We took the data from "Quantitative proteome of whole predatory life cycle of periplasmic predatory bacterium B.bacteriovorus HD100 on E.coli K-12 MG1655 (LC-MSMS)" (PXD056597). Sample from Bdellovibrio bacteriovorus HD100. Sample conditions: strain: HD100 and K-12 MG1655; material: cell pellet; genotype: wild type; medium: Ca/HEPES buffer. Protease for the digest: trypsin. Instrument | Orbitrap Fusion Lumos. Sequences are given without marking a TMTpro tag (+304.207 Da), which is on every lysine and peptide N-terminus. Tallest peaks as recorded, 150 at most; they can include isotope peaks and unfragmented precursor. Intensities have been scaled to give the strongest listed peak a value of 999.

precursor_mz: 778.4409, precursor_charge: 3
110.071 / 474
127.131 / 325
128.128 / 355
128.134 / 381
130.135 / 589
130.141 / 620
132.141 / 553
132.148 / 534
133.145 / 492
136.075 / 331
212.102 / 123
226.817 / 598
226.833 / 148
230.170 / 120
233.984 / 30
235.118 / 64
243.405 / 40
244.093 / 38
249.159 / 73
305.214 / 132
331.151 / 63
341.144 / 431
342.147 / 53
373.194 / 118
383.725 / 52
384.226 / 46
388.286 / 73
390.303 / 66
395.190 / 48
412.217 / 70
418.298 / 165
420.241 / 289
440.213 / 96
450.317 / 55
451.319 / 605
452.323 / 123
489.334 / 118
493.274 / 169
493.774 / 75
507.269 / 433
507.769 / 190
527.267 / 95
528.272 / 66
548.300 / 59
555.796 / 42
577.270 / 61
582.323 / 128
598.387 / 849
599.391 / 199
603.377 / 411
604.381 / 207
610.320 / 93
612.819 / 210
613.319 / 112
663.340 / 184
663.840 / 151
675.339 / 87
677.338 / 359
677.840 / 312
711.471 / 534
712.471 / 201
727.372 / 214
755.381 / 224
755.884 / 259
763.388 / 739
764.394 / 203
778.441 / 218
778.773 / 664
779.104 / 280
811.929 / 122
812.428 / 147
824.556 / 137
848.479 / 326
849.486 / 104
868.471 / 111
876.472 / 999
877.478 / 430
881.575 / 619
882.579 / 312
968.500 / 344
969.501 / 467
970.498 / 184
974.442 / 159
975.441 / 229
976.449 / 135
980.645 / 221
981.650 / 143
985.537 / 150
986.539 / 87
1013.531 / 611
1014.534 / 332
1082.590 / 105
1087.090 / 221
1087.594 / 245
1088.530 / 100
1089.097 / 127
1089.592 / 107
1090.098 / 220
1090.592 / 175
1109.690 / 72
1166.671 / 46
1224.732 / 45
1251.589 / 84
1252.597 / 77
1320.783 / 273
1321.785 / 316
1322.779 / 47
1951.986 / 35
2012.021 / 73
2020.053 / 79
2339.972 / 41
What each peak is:
ion	m/z
b(6)	876.472
y(2)	598.387
b(5)	763.388
reporter ion	130.141
y(5)	881.575
b(7)	1013.531
y(1)	451.319
reporter ion	130.135
reporter ion	132.141
y(3)	711.471
reporter ion	132.148
reporter ion	133.145
immonium H	110.071
b(7)++	507.269
int(PNE)	341.144
b(6) isotope	877.478
reporter ion	128.134
b(10)++	677.338
reporter ion	128.128
b(7) isotope	1014.534
a(6)	848.479
reporter ion	127.131
y(9) isotope	1321.785
y(5) isotope	882.579
b(10)++ isotope	677.840
b(1)	420.241
y(9)	1320.783
b(12)++ isotope	755.884
b(12)++	755.381
y(6)	980.645
prec+++	778.441
b(9)++	612.819
b(5) isotope	764.394
y(3) isotope	712.471
y(2) isotope	599.391
b(7)++ isotope	507.769
a(7)	985.537
b(13)++ isotope	812.428
y(6) isotope	981.650
y(4)	824.556
intact tag	305.214
y(1) isotope	452.323
int(PN)	212.102
b(13)++	811.929
b(9)++ isotope	613.319
b(14)++	868.471
a(6) isotope	849.486
int(PNEV)	440.213
int(PNEVGL)	610.320
a(7) isotope	986.539
y(7)	1109.690
int(HP)	235.118
b(2)	548.300
int(PNE) isotope	342.147
y(9) 2nd isotope	1322.779
b(8)++	555.796
int(NE)	244.093
Potential peptides:
  DQGTGIHPNEVGLLFK (99%)
Modifications: only the fixed ones | Chemical formula: C93[13C]14H171N23[15N]4O30 | Calculated monoisotopic mass: 2332.3036 Da | Precursor mass error: -1.2 ppm | Intensity explained: 67% | Taxon: Bdellovibrio bacteriovorus | Precursor neutral mass: 2332.301 Da | Stretches of unproven order: G3-G5
Probable second peptide in the scan: IANYSDIYINDAFGASHR, 3+, precursor 777.73. Ions: b(2) 489.334, y(5) 527.267, b(3) 603.377, b(6) 968.500, y(9) 974.442